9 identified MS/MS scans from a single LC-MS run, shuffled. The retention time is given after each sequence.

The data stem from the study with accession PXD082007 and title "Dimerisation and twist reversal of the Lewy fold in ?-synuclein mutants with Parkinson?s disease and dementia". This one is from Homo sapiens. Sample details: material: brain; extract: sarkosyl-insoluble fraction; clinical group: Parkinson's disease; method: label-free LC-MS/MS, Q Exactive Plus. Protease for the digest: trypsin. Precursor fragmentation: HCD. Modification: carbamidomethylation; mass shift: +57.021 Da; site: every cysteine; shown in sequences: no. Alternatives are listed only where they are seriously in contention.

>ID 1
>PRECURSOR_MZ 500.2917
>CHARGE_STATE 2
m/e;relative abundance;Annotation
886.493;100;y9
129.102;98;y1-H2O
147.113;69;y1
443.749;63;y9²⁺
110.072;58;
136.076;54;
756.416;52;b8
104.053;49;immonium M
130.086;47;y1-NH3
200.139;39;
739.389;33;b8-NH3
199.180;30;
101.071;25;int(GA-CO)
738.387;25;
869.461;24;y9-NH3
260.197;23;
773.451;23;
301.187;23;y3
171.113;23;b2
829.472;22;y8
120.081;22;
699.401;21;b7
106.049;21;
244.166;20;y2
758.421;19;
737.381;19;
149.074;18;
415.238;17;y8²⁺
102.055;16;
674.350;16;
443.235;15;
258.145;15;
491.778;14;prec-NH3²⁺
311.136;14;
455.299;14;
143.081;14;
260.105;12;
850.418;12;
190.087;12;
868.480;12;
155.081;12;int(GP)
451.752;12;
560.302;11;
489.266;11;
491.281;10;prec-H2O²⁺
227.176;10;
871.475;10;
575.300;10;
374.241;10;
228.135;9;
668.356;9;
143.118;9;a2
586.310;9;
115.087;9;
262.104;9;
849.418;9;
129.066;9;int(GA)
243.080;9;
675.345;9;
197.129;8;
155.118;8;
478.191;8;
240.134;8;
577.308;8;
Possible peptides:
#1 IGAGRLMGPK	0.99
RT (min): 36.3

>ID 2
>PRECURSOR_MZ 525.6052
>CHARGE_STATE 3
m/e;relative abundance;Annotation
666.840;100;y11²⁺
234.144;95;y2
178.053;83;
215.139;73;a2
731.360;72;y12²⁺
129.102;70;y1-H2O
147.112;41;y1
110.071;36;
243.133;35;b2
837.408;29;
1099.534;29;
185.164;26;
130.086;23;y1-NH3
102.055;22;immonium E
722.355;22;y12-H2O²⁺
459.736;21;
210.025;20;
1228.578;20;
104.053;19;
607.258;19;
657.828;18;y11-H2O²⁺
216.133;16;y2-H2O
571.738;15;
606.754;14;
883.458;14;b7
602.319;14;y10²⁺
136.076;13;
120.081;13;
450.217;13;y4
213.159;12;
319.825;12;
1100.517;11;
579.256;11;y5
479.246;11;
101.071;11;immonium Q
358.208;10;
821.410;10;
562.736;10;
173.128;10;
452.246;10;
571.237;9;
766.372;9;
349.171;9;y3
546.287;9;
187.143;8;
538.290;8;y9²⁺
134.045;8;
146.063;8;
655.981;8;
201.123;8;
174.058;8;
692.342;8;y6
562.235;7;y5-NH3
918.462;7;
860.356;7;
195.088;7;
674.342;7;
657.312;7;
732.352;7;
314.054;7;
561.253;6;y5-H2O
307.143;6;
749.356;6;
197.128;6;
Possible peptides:
#1 LEEQNRLLETDSK	0.99
RT (min): 49.2

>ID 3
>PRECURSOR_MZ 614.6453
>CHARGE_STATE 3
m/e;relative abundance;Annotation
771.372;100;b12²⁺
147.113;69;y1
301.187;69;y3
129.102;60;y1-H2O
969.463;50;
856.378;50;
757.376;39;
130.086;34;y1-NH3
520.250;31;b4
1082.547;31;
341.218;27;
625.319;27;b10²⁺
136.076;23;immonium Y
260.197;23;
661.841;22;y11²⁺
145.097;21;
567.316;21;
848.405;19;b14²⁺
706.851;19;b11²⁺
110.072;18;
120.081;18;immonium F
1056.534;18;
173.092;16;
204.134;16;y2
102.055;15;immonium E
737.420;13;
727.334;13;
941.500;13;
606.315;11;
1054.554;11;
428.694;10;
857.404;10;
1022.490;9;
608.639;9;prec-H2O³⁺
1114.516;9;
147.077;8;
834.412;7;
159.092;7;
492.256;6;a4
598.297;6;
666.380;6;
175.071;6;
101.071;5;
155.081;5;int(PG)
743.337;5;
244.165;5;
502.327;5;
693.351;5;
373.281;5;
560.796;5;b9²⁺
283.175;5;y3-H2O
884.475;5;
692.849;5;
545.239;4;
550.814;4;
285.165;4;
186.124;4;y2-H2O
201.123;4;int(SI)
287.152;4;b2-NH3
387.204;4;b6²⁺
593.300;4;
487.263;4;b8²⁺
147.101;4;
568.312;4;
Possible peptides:
#1 FRSEPRSIFEYEPGK	0.99
RT (min): 94.6

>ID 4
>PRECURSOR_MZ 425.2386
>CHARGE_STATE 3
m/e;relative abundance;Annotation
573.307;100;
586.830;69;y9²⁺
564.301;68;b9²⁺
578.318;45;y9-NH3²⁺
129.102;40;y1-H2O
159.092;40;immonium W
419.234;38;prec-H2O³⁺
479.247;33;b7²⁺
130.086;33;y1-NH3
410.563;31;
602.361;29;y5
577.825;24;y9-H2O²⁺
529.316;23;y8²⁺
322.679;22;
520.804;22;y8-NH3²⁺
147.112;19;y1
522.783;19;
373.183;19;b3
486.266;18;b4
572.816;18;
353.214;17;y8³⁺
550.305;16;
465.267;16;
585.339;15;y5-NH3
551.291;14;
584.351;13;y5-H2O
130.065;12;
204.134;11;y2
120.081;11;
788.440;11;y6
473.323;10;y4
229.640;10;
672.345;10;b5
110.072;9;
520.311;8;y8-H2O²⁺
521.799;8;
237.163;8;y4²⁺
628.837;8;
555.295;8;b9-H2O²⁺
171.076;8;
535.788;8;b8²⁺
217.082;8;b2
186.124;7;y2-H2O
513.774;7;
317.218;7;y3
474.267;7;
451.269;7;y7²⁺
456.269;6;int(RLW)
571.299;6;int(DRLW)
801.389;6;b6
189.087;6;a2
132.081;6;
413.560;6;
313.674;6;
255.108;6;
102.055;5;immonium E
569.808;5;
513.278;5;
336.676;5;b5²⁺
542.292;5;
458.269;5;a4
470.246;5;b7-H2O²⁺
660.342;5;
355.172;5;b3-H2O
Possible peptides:
#1 TDRLWERLGK	0.99
RT (min): 69.3

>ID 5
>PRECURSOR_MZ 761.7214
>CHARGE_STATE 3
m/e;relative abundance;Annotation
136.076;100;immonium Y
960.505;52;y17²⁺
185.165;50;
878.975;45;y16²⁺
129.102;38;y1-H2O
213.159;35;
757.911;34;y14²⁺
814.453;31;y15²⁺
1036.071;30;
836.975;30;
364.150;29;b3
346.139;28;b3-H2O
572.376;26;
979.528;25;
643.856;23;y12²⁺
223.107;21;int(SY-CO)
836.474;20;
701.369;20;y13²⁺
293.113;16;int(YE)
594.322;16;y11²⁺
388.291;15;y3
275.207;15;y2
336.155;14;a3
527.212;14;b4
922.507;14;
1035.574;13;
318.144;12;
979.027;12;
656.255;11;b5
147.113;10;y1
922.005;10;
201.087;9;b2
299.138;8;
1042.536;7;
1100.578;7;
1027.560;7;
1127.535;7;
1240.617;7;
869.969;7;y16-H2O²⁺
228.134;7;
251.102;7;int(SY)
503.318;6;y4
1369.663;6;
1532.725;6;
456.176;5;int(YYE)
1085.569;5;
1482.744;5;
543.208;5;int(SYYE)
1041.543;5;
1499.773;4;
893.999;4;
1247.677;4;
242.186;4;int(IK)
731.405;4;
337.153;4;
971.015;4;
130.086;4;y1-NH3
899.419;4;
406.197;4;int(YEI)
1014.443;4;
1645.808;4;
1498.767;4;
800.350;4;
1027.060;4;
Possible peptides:
#1 (ac)-ASYYEILDVPRSASADDIKK	0.99
RT (min): 143.1

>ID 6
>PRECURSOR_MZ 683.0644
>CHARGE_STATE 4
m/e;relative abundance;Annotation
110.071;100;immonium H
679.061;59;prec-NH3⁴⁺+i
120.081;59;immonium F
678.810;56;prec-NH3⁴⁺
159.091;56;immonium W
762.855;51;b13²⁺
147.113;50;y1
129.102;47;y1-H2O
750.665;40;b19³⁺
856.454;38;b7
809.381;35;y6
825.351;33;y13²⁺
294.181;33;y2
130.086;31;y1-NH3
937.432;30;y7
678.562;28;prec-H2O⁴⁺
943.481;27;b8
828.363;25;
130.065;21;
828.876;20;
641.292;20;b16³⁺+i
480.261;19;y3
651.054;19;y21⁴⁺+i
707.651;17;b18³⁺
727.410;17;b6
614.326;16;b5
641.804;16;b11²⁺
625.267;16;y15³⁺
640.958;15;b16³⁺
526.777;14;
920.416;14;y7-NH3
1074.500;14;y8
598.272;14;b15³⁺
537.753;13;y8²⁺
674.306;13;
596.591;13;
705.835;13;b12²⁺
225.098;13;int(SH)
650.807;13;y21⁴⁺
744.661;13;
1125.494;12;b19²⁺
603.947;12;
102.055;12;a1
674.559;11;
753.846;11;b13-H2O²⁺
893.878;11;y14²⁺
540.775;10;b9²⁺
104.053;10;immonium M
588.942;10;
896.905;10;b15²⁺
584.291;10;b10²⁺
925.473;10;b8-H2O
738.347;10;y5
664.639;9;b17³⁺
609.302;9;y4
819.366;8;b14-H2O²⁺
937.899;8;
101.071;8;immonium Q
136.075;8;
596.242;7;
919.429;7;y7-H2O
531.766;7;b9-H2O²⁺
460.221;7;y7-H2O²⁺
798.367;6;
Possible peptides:
#1 EIRSQLESHSDQNMHQAEEWFK	0.99
RT (min): 111.7

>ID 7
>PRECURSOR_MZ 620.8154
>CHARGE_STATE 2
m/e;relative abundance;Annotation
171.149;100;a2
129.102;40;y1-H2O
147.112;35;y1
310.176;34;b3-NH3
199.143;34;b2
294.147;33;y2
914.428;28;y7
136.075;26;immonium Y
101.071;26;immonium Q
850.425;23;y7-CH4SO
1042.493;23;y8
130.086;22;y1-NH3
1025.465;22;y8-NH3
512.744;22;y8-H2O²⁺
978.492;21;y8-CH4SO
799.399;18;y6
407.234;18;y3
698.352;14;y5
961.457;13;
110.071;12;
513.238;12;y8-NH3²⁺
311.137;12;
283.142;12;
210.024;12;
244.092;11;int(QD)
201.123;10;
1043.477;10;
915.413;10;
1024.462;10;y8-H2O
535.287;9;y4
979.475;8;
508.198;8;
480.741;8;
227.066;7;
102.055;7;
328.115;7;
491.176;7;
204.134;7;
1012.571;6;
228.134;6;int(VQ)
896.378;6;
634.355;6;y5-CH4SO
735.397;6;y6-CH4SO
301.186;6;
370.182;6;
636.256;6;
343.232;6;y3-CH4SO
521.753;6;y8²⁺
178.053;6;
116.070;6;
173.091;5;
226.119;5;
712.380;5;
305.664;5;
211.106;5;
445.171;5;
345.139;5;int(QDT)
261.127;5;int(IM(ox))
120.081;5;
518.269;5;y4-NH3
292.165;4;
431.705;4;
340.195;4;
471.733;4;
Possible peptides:
#1 VVQDTYQIM(ox)K	0.99
RT (min): 43.6

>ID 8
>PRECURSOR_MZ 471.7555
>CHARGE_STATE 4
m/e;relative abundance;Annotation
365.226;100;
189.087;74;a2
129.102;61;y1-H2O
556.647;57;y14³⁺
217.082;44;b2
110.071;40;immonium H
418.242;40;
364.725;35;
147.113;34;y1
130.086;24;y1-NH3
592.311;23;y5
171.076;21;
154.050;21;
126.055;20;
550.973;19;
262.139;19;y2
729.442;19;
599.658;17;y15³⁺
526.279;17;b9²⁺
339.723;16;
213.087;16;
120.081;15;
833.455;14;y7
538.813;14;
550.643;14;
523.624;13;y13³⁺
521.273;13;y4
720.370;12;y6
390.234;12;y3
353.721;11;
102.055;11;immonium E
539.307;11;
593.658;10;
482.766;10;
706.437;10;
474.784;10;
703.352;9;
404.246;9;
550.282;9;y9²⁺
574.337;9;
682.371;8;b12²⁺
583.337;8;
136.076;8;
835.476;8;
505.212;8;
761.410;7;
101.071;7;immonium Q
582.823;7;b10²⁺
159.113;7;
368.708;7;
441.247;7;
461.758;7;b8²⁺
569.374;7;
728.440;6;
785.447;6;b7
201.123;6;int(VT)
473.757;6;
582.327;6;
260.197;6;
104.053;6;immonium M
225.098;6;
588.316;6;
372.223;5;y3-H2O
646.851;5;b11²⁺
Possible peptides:
#1 SEVLRVTHELQAMKDK	0.99
RT (min): 85.9

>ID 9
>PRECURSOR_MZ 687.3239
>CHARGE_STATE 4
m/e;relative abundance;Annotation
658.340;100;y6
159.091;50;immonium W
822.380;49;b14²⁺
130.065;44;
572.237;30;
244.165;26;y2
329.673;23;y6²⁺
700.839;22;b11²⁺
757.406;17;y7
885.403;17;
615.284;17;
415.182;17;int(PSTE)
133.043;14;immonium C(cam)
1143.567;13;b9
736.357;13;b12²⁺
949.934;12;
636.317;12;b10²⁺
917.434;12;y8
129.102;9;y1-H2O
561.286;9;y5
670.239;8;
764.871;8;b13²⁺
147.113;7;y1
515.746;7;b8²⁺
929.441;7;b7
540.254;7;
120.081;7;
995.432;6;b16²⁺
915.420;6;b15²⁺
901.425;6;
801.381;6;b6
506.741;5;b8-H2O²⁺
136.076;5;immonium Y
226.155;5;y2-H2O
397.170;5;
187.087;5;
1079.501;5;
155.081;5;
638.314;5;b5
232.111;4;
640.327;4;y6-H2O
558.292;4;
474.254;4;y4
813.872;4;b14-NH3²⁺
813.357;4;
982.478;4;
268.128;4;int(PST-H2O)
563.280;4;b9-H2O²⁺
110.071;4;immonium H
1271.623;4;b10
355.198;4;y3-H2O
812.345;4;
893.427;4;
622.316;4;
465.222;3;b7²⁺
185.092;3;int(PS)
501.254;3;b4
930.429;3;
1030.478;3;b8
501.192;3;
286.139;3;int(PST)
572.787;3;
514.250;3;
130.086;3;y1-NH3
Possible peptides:
#1 SAWRHYQTIQEAGDWCVPSTEPK	0.99
RT (min): 117.0